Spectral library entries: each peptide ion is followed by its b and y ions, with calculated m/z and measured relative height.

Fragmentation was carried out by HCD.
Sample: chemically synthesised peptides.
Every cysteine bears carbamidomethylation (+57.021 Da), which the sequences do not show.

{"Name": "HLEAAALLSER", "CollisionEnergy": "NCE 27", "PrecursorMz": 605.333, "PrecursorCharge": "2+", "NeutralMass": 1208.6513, "peaks": [
  {"mz": 175.1190, "relInt": 60, "ann": "y1"},
  {"mz": 251.1503, "relInt": 900, "ann": "b2"},
  {"mz": 380.1928, "relInt": 120, "ann": "b3"},
  {"mz": 391.1936, "relInt": 50, "ann": "y3"},
  {"mz": 451.2299, "relInt": 90, "ann": "b4"},
  {"mz": 504.2776, "relInt": 50, "ann": "y4"},
  {"mz": 522.2671, "relInt": 70, "ann": "b5"},
  {"mz": 536.8035, "relInt": 10, "ann": "y10^2"},
  {"mz": 593.3042, "relInt": 50, "ann": "b6"},
  {"mz": 617.3617, "relInt": 70, "ann": "y5"},
  {"mz": 688.3988, "relInt": 110, "ann": "y6"},
  {"mz": 706.3882, "relInt": 40, "ann": "b7"},
  {"mz": 759.4359, "relInt": 140, "ann": "y7"},
  {"mz": 819.4723, "relInt": 40, "ann": "b8"},
  {"mz": 830.4730, "relInt": 280, "ann": "y8"},
  {"mz": 959.5156, "relInt": 1000, "ann": "y9"},
  {"mz": 1072.5997, "relInt": 300, "ann": "y10"}
]}

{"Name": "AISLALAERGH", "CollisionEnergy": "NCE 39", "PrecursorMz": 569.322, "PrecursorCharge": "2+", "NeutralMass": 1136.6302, "peaks": [
  {"mz": 156.0768, "relInt": 280, "ann": "y1"},
  {"mz": 185.1284, "relInt": 950, "ann": "b2"},
  {"mz": 213.0982, "relInt": 220, "ann": "y2"},
  {"mz": 272.1605, "relInt": 1000, "ann": "b3"},
  {"mz": 285.1432, "relInt": 20, "ann": "y5^2"},
  {"mz": 341.6852, "relInt": 90, "ann": "y6^2"},
  {"mz": 369.1993, "relInt": 200, "ann": "y3"},
  {"mz": 377.2037, "relInt": 90, "ann": "y7^2"},
  {"mz": 385.2445, "relInt": 90, "ann": "b4"},
  {"mz": 433.7458, "relInt": 20, "ann": "y8^2"},
  {"mz": 456.2816, "relInt": 60, "ann": "b5"},
  {"mz": 477.2618, "relInt": 30, "ann": "y9^2"},
  {"mz": 498.2419, "relInt": 190, "ann": "y4"},
  {"mz": 569.2791, "relInt": 710, "ann": "y5"},
  {"mz": 682.3631, "relInt": 640, "ann": "y6"},
  {"mz": 753.4002, "relInt": 820, "ann": "y7"},
  {"mz": 866.4843, "relInt": 150, "ann": "y8"},
  {"mz": 953.5163, "relInt": 550, "ann": "y9"}
]}

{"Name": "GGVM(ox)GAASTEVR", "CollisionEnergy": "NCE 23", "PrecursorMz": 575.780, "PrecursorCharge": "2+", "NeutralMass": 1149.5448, "peaks": [
  {"mz": 175.1190, "relInt": 83, "ann": "y1"},
  {"mz": 214.1186, "relInt": 217, "ann": "b3"},
  {"mz": 274.1874, "relInt": 83, "ann": "y2"},
  {"mz": 361.1540, "relInt": 533, "ann": "b4"},
  {"mz": 403.2299, "relInt": 50, "ann": "y3"},
  {"mz": 418.1755, "relInt": 83, "ann": "b5"},
  {"mz": 469.2240, "relInt": 1000, "ann": "y9^2"},
  {"mz": 489.2126, "relInt": 283, "ann": "b6"},
  {"mz": 504.2776, "relInt": 133, "ann": "y4"},
  {"mz": 518.7582, "relInt": 300, "ann": "y10^2"},
  {"mz": 547.2690, "relInt": 33, "ann": "y11^2"},
  {"mz": 560.2497, "relInt": 183, "ann": "b7"},
  {"mz": 591.3097, "relInt": 433, "ann": "y5"},
  {"mz": 647.2817, "relInt": 50, "ann": "b8"},
  {"mz": 662.3468, "relInt": 617, "ann": "y6"},
  {"mz": 733.3839, "relInt": 183, "ann": "y7"},
  {"mz": 790.4053, "relInt": 883, "ann": "y8"},
  {"mz": 937.4407, "relInt": 200, "ann": "y9"},
  {"mz": 976.4404, "relInt": 33, "ann": "b11"}
]}

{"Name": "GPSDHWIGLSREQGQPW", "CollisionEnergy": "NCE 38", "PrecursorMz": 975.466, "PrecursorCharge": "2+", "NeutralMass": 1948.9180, "peaks": [
  {"mz": 155.0815, "relInt": 100, "ann": "b2"},
  {"mz": 205.0972, "relInt": 190, "ann": "y1"},
  {"mz": 242.1135, "relInt": 50, "ann": "b3"},
  {"mz": 302.1499, "relInt": 1000, "ann": "y2"},
  {"mz": 357.1405, "relInt": 120, "ann": "b4"},
  {"mz": 494.1994, "relInt": 520, "ann": "b5"},
  {"mz": 579.2885, "relInt": 20, "ann": "y10^2"},
  {"mz": 603.8044, "relInt": 20, "ann": "b11^2"},
  {"mz": 668.3256, "relInt": 10, "ann": "b12^2"},
  {"mz": 680.2787, "relInt": 370, "ann": "b6"},
  {"mz": 732.3549, "relInt": 20, "ann": "b13^2"},
  {"mz": 760.8657, "relInt": 30, "ann": "b14^2"},
  {"mz": 793.3628, "relInt": 150, "ann": "b7"},
  {"mz": 797.3997, "relInt": 10, "ann": "y13^2"},
  {"mz": 824.8950, "relInt": 60, "ann": "b15^2"},
  {"mz": 850.3842, "relInt": 40, "ann": "b8"},
  {"mz": 900.4323, "relInt": 50, "ann": "y7"},
  {"mz": 963.4683, "relInt": 50, "ann": "b9"},
  {"mz": 987.4643, "relInt": 140, "ann": "y8"},
  {"mz": 1100.5483, "relInt": 70, "ann": "y9"},
  {"mz": 1157.5698, "relInt": 620, "ann": "y10"},
  {"mz": 1206.6014, "relInt": 10, "ann": "b11"},
  {"mz": 1270.6538, "relInt": 540, "ann": "y11"},
  {"mz": 1456.7332, "relInt": 320, "ann": "y12"},
  {"mz": 1520.7241, "relInt": 30, "ann": "b14"},
  {"mz": 1593.7921, "relInt": 40, "ann": "y13"},
  {"mz": 1648.7826, "relInt": 30, "ann": "b15"},
  {"mz": 1795.8511, "relInt": 20, "ann": "y15"}
]}

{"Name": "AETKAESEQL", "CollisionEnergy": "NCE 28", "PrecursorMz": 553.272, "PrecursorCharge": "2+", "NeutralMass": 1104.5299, "peaks": [
  {"mz": 132.1019, "relInt": 480, "ann": "y1"},
  {"mz": 201.0870, "relInt": 1000, "ann": "b2"},
  {"mz": 260.1605, "relInt": 410, "ann": "y2"},
  {"mz": 302.1347, "relInt": 100, "ann": "b3"},
  {"mz": 315.6583, "relInt": 10, "ann": "b6^2"},
  {"mz": 359.1743, "relInt": 30, "ann": "b7^2"},
  {"mz": 389.2031, "relInt": 20, "ann": "y3"},
  {"mz": 423.6956, "relInt": 310, "ann": "b8^2"},
  {"mz": 430.2296, "relInt": 150, "ann": "b4"},
  {"mz": 476.2351, "relInt": 70, "ann": "y4"},
  {"mz": 487.7249, "relInt": 140, "ann": "b9^2"},
  {"mz": 501.2667, "relInt": 140, "ann": "b5"},
  {"mz": 517.7537, "relInt": 40, "ann": "y9^2"},
  {"mz": 605.2777, "relInt": 20, "ann": "y5"},
  {"mz": 630.3093, "relInt": 540, "ann": "b6"},
  {"mz": 676.3148, "relInt": 30, "ann": "y6"},
  {"mz": 717.3414, "relInt": 300, "ann": "b7"},
  {"mz": 804.4098, "relInt": 90, "ann": "y7"},
  {"mz": 846.3840, "relInt": 920, "ann": "b8"},
  {"mz": 905.4575, "relInt": 520, "ann": "y8"},
  {"mz": 974.4425, "relInt": 430, "ann": "b9"},
  {"mz": 1034.5000, "relInt": 20, "ann": "y9"}
]}

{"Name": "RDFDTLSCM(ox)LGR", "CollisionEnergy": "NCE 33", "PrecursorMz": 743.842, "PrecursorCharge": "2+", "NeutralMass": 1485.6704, "peaks": [
  {"mz": 175.1190, "relInt": 308, "ann": "y1"},
  {"mz": 272.1353, "relInt": 231, "ann": "b2"},
  {"mz": 534.2307, "relInt": 1000, "ann": "b4"},
  {"mz": 635.2784, "relInt": 77, "ann": "b5"},
  {"mz": 748.3624, "relInt": 154, "ann": "b6"},
  {"mz": 835.3945, "relInt": 77, "ann": "b7"},
  {"mz": 953.4543, "relInt": 308, "ann": "y8"},
  {"mz": 995.4251, "relInt": 77, "ann": "b8"}
]}

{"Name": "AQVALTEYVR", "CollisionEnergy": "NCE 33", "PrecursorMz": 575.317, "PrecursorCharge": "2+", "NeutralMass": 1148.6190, "peaks": [
  {"mz": 175.1190, "relInt": 90, "ann": "y1"},
  {"mz": 200.1030, "relInt": 1000, "ann": "b2"},
  {"mz": 274.1874, "relInt": 20, "ann": "y2"},
  {"mz": 299.1714, "relInt": 250, "ann": "b3"},
  {"mz": 370.2085, "relInt": 70, "ann": "b4"},
  {"mz": 437.2507, "relInt": 80, "ann": "y3"},
  {"mz": 566.2933, "relInt": 90, "ann": "y4"},
  {"mz": 667.3409, "relInt": 330, "ann": "y5"},
  {"mz": 780.4250, "relInt": 310, "ann": "y6"},
  {"mz": 851.4622, "relInt": 660, "ann": "y7"},
  {"mz": 950.5306, "relInt": 620, "ann": "y8"}
]}

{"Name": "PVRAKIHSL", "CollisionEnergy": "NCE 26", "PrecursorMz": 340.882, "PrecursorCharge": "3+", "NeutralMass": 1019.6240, "peaks": [
  {"mz": 110.0706, "relInt": 180, "ann": "Imm-H"},
  {"mz": 132.1019, "relInt": 210, "ann": "y1"},
  {"mz": 177.1184, "relInt": 20, "ann": "b3^2"},
  {"mz": 197.1284, "relInt": 30, "ann": "b2"},
  {"mz": 219.1339, "relInt": 360, "ann": "y2"},
  {"mz": 276.6844, "relInt": 30, "ann": "b5^2"},
  {"mz": 333.2265, "relInt": 30, "ann": "b6^2"},
  {"mz": 353.2296, "relInt": 440, "ann": "b3"},
  {"mz": 356.1928, "relInt": 60, "ann": "y3"},
  {"mz": 401.7560, "relInt": 1000, "ann": "b7^2"},
  {"mz": 412.7587, "relInt": 130, "ann": "y7^2"},
  {"mz": 424.2667, "relInt": 10, "ann": "b4"},
  {"mz": 445.2720, "relInt": 410, "ann": "b8^2"},
  {"mz": 462.2929, "relInt": 960, "ann": "y8^2"},
  {"mz": 469.2769, "relInt": 20, "ann": "y4"},
  {"mz": 552.3616, "relInt": 80, "ann": "b5"},
  {"mz": 665.4457, "relInt": 70, "ann": "b6"},
  {"mz": 668.4090, "relInt": 10, "ann": "y6"}
]}

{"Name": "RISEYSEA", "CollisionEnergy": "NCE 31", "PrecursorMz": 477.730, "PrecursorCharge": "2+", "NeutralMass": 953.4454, "peaks": [
  {"mz": 219.0975, "relInt": 70, "ann": "y2"},
  {"mz": 270.1924, "relInt": 40, "ann": "b2"},
  {"mz": 306.1296, "relInt": 40, "ann": "y3"},
  {"mz": 357.2245, "relInt": 70, "ann": "b3"},
  {"mz": 486.2671, "relInt": 1000, "ann": "b4"},
  {"mz": 649.3304, "relInt": 770, "ann": "b5"},
  {"mz": 736.3624, "relInt": 670, "ann": "b6"},
  {"mz": 865.4050, "relInt": 460, "ann": "b7"}
]}

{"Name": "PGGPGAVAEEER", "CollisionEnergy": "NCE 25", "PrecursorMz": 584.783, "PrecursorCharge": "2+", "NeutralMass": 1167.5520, "peaks": [
  {"mz": 155.0815, "relInt": 240, "ann": "b2"},
  {"mz": 175.1190, "relInt": 110, "ann": "y1"},
  {"mz": 212.1030, "relInt": 490, "ann": "b3"},
  {"mz": 304.1616, "relInt": 380, "ann": "y2"},
  {"mz": 309.1557, "relInt": 40, "ann": "b4"},
  {"mz": 366.1772, "relInt": 170, "ann": "b5"},
  {"mz": 433.2041, "relInt": 140, "ann": "y3"},
  {"mz": 437.2143, "relInt": 600, "ann": "b6"},
  {"mz": 479.2354, "relInt": 660, "ann": "y9^2"},
  {"mz": 507.7462, "relInt": 960, "ann": "y10^2"},
  {"mz": 536.2827, "relInt": 590, "ann": "b7"},
  {"mz": 562.2467, "relInt": 210, "ann": "y4"},
  {"mz": 607.3198, "relInt": 150, "ann": "b8"},
  {"mz": 633.2839, "relInt": 1000, "ann": "y5"},
  {"mz": 732.3522, "relInt": 960, "ann": "y6"},
  {"mz": 736.3624, "relInt": 120, "ann": "b9"},
  {"mz": 803.3893, "relInt": 260, "ann": "y7"},
  {"mz": 860.4108, "relInt": 270, "ann": "y8"},
  {"mz": 865.4050, "relInt": 230, "ann": "b10"},
  {"mz": 957.4636, "relInt": 540, "ann": "y9"},
  {"mz": 994.4476, "relInt": 110, "ann": "b11"},
  {"mz": 1014.4850, "relInt": 390, "ann": "y10"},
  {"mz": 1071.5065, "relInt": 550, "ann": "y11"}
]}

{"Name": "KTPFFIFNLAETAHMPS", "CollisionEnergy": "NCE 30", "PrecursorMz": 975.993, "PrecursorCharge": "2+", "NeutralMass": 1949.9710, "peaks": [
  {"mz": 203.1026, "relInt": 375, "ann": "y2"},
  {"mz": 230.1499, "relInt": 200, "ann": "b2"},
  {"mz": 334.1431, "relInt": 225, "ann": "y3"},
  {"mz": 471.2020, "relInt": 200, "ann": "y4"},
  {"mz": 542.2391, "relInt": 88, "ann": "y5"},
  {"mz": 621.3395, "relInt": 62, "ann": "b5"},
  {"mz": 643.2868, "relInt": 100, "ann": "y6"},
  {"mz": 705.3768, "relInt": 62, "ann": "b12^2"},
  {"mz": 734.4236, "relInt": 100, "ann": "b6"},
  {"mz": 772.3294, "relInt": 75, "ann": "y7"},
  {"mz": 809.4248, "relInt": 1000, "ann": "b14^2"},
  {"mz": 843.3665, "relInt": 162, "ann": "y8"},
  {"mz": 861.4214, "relInt": 375, "ann": "y15^2"},
  {"mz": 874.9451, "relInt": 775, "ann": "b15^2"},
  {"mz": 881.4920, "relInt": 38, "ann": "b7"},
  {"mz": 911.9453, "relInt": 75, "ann": "y16^2"},
  {"mz": 923.4714, "relInt": 100, "ann": "b16^2"},
  {"mz": 956.4506, "relInt": 62, "ann": "y9"},
  {"mz": 995.5349, "relInt": 38, "ann": "b8"},
  {"mz": 1070.4935, "relInt": 125, "ann": "y10"},
  {"mz": 1108.6190, "relInt": 62, "ann": "b9"},
  {"mz": 1179.6561, "relInt": 38, "ann": "b10"},
  {"mz": 1217.5619, "relInt": 225, "ann": "y11"},
  {"mz": 1308.6987, "relInt": 25, "ann": "b11"},
  {"mz": 1330.6460, "relInt": 112, "ann": "y12"},
  {"mz": 1409.7463, "relInt": 50, "ann": "b12"},
  {"mz": 1477.7144, "relInt": 38, "ann": "y13"},
  {"mz": 1480.7834, "relInt": 112, "ann": "b13"}
]}